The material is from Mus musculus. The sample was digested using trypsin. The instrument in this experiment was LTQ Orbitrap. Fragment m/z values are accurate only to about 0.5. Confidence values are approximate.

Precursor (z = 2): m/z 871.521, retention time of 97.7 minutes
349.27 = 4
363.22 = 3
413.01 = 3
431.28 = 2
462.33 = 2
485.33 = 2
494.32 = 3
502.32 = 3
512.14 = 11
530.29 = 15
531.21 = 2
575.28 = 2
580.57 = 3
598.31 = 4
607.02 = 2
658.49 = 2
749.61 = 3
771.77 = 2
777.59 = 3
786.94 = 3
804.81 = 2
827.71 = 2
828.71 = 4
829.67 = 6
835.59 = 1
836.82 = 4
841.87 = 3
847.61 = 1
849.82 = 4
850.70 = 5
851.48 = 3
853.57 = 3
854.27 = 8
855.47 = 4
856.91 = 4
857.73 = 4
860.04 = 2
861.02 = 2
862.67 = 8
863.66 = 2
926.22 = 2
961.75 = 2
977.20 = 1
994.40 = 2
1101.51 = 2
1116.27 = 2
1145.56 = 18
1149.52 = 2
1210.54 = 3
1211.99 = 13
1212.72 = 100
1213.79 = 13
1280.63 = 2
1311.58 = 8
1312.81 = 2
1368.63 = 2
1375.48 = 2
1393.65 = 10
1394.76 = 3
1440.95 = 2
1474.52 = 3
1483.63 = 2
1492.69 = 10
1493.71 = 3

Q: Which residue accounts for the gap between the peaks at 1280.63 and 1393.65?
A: The step is 113.02; leucine or isoleucine (L/I) has residue mass 113.08 and matches it.

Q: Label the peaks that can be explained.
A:
y3 +VPK(+6.02)	349.27
y4 +L	462.33
y5 +L	575.28
y11	1212.72
y11++	607.02
y12 +V	1311.58
y13 +E	1440.95
y14++ +L	777.59
b4	431.28
b5 +V	530.29
b12	1280.63
b13 +L	1393.65
b14 +V	1492.69
b4-H2O	413.01
b5-H2O	512.14
b11-H2O	1149.52
a5	502.32
b5 iso1	531.21
y11 iso1	1213.79
b13 iso1	1394.76
b14 iso1	1493.71

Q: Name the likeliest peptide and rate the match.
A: TSLEVPEINALLLVPK(+6.02)
ID confidence: 0.99
Alternatives: none close